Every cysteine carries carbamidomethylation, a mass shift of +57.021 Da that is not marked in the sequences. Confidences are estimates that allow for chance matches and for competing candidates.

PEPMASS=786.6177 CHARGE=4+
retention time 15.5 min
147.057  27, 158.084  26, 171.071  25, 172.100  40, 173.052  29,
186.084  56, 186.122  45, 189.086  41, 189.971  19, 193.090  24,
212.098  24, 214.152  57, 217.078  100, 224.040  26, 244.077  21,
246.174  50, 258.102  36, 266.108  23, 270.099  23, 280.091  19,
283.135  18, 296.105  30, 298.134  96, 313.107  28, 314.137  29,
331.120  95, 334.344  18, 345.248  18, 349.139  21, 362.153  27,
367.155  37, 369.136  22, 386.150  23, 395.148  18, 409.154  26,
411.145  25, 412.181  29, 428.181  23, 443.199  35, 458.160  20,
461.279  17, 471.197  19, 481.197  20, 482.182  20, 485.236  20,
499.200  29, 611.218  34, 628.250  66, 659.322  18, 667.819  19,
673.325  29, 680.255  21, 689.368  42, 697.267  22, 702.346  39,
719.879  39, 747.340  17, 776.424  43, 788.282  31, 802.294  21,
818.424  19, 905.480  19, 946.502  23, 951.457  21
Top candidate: TDNPAECYANAQEQLNQHIKETQDVVK
Confidence: 99%
Other contenders: none close
Chemical formula: C131H207N39O49S
Calculated monoisotopic mass: 3142.4626 Da
Explained intensity: 48%
Bonds covered: 13 of 26
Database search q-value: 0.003
From protein: Albumin (ALB, P19121)
Observed mass: 3142.442 Da
Order not fixed by the main ion series: T1-D2, Y8-Q14, N16-I19, T22-D24, V26-K27
Interpreted peaks: 246.174 (y2); 345.248 (y3); 689.368 (y6); 818.424 (y7); 946.502 (y8); 719.879 (y12^2); 776.424 (y13^2); 217.078 (b2); 331.120 (b3); 428.181 (b4); 499.200 (b5); 628.250 (b6); 788.282 (b7); 313.107 (b3-H2O); 411.145 (b4-NH3); 481.197 (b5-H2O); 482.182 (b5-NH3); 611.218 (b6-NH3); 189.086 (a2); 283.135 (NPA internal); 298.134 (PAE internal); 314.137 (NAQ internal); 412.181 (NPAE internal); 458.160 (PAEC internal); 485.236 (EQLN internal)

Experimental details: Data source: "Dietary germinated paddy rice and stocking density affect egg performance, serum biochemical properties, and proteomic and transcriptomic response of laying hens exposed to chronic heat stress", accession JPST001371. The sample analysed here came from Gallus gallus. Sample conditions: strain: Hy-line Brown; material: serum; heat stress: chronic cyclic 27-35 °C; method: nanoLC-MS/MS Q-TOF positive mode. The proteins had been digested by trypsin.